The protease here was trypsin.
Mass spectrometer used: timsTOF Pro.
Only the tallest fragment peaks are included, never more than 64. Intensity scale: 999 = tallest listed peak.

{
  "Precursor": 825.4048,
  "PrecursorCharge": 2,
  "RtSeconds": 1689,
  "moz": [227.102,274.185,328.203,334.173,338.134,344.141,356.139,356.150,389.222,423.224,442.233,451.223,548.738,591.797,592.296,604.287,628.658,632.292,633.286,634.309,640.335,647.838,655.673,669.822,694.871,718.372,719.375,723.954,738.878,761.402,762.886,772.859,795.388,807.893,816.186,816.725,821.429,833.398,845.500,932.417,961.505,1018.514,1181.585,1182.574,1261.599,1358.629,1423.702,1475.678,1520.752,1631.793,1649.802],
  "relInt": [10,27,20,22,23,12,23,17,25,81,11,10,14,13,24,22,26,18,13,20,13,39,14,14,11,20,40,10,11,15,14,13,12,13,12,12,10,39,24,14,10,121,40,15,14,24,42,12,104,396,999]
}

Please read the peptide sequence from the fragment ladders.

A precursor at m/z 825.4048 with charge 2+ means a neutral mass of 1648.795 Da.

Reading from the C-terminal end, the y series starts at water plus a proton (19.018):
y2 274.185: +255.167 = a gap that could be R + V
y3 389.222: +115.037 = D
y ion 718.372: +329.150 = a gap, left open
y ion 833.398: +115.026 = D
y ion 961.505: +128.107 = K
y ion 1018.514: +57.009 = G
y ion 1181.585: +163.071 = Y
y ion 1423.702: +242.117 = a gap that could be E + L/I, or N + Q
y ion 1520.752: +97.050 = P
Whole peptide (MH+) minus the last y ion: 129.05 = E

From a start of one proton (1.007), the b ions read from the N-terminal end:
b2 227.102: +226.095 = a gap that could be E + P
b3 356.150: +129.048 = E
b5 632.292: +276.142 = a gap that could be L/I + Y
b ion 1261.599: +629.307 = a gap, left open
b ion 1475.678: +214.079 = a gap that could be D + V
Remaining mass between the last b ion and MH+ - H2O: 156.11 = R

Joining the ladders at b 356.150 and y 1181.585: 113.07 = L/I
Joining the ladders at b 1475.678 and y 274.185: 99.05 = V

From these steps alone: EPELYGKD{329.150}DVR. Mass does not tell L from I, so L stands for either.

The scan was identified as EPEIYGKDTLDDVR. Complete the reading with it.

- TLD: calculated 329.159, observed 329.150
The whole peptide comes to 1648.794 Da, against 1648.795 measured.

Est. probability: 99%
Peak annotations:
m/z 274.185: y2
m/z 389.222: y3
m/z 718.372: y6
m/z 833.398: y7
m/z 961.505: y8
m/z 1018.514: y9
m/z 1181.585: y10
m/z 647.838: y11^2
m/z 1423.702: y12
m/z 1520.752: y13
m/z 227.102: b2
m/z 356.150: b3
m/z 632.292: b5
m/z 1261.599: b11
m/z 1475.678: b13
m/z 338.134: b3-18
m/z 451.223: b4-18
m/z 1358.629: b12-18
m/z 1649.802: precursor
m/z 334.173: int(IYG)